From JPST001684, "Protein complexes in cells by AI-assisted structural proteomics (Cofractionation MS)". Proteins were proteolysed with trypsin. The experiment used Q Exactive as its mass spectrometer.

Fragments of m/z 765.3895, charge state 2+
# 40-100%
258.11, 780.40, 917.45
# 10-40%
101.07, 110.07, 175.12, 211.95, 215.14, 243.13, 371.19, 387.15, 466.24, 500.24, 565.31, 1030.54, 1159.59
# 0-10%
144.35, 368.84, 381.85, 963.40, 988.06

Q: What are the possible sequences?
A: IEQEIHSQVGAYR (confidence 99%)

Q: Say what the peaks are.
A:
  175.12 y1
  466.24 y4
  565.31 y5
  780.40 y7
  917.45 y8
  1030.54 y9
  1159.59 y10
  243.13 b2
  371.19 b3
  500.24 b4
  215.14 a2
  258.11 internal EQ
  387.15 internal EQE
  101.07 immonium Q
  110.07 immonium H

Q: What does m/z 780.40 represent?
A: The identity of the m/z 780.40 peak is y7: the last 7 residues (SQVGAYR), charge 1+.

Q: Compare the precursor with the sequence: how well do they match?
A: The theoretical value, m/z 765.3890, yields a relative error of +0.7 ppm.

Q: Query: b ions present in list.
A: b2, b3 and b4.

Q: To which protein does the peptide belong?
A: Chromosome partition protein Smc (smc, P51834), residues 444 to 456.